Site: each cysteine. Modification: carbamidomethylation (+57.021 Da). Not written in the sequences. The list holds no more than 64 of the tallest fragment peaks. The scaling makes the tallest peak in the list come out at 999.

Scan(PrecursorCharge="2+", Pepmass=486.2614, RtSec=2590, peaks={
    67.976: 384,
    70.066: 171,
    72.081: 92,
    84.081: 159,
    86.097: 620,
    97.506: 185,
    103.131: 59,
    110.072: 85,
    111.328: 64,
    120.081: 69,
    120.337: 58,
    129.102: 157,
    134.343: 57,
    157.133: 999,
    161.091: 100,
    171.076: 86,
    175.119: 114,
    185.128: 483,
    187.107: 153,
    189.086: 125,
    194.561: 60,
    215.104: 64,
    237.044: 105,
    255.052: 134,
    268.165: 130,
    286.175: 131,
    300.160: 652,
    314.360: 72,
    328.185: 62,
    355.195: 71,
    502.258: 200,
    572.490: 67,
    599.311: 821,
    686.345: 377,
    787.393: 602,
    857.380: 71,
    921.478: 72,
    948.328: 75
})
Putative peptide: ALTSPPTER - very high, 98%
Modified residues: none
Molecular formula: C41H70N12O15
Calculated monoisotopic mass: 970.5084 Da
Intensity explained: 71%
Precursor neutral mass: 970.508 Da
Residues whose order the peaks leave open: A1-L2, P6-E8
Assignments: imm P = 70.066 | imm L/I = 86.097 | a2+ = 157.133 | int TS-CO = 161.091 | int TS-H2O = 171.076 | y1+ = 175.119 | b2+ = 185.128 | int TS = 189.086 | b3-H2O+ = 268.165 | b3+ = 286.175 | y5++ = 300.160 | b4-H2O+ = 355.195 | y4+ = 502.258 | y5+ = 599.311 | y6+ = 686.345 | y7+ = 787.393

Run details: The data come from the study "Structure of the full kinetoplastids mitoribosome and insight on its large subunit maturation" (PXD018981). Species in the dataset: Leishmania tarentolae and Trypanosoma cruzi cruzi. Digested with trypsin. Spectrometer: Q Exactive.